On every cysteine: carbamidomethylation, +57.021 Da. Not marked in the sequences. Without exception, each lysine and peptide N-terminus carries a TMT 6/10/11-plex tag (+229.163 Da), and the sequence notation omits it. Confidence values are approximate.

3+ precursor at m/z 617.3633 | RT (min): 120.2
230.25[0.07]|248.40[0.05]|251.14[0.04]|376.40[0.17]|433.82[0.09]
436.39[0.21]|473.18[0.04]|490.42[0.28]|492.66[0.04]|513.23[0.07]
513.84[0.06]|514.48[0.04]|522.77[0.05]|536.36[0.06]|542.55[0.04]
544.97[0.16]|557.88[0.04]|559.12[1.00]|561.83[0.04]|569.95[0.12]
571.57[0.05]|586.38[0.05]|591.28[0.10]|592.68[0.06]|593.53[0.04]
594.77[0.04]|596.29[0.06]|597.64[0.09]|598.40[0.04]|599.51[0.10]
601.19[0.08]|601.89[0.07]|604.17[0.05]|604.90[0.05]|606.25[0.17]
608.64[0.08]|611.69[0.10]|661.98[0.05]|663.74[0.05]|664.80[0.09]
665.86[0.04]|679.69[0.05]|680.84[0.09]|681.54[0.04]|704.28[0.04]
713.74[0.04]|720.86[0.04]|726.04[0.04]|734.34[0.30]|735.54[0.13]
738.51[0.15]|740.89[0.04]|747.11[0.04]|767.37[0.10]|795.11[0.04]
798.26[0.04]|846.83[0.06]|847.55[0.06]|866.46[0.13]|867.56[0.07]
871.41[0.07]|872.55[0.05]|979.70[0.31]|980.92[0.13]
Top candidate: FYVQVLHLMNK
ID confidence: 0.99
Alternatives: nothing close
Mods: only the fixed ones; Formula: C82[13C]8H142N18[15N]2O19S; Theoretical neutral mass: 1849.0690 Da; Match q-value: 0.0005; Protein: RNA-binding region-containing protein 3 (RNPC3, Q96LT9); Protein positions: 182-192; Organism: Homo sapiens; Neutral mass: 1849.068 Da
What each peak is: 376.40 = y1, 433.82 = b5^2+, 436.39 = y5^2+, 490.42 = y2 or b6^2+, 559.12 = b7^2+, 606.25 = y8^2+ or b8-18^2+, 611.69 = parent-18^3+, 680.84 = b9^2+, 734.34 = y4, 735.54 = y4 isotope, 767.37 = b4, 866.46 = b5, 867.56 = b5 isotope, 871.41 = y5, 872.55 = y5 isotope, 979.70 = b6

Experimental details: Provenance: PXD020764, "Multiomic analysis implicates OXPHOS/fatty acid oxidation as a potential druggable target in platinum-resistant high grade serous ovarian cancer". Taxonomy: Homo sapiens. Sample details: material: cells; health: high grade serous ovarian cancer; extract: acetyl-lysine peptide enrichment (acetylome); multiplexed conditions: cell line pairs (platinum-sensitive and resistant), carboplatin 8 h, 24 h or vehicle, plus bridge channel. The protein sample was treated with trypsin for digestion. Measured on Orbitrap Fusion (CID). Fragments were measured at unit resolution, so match them within 0.5 m/z.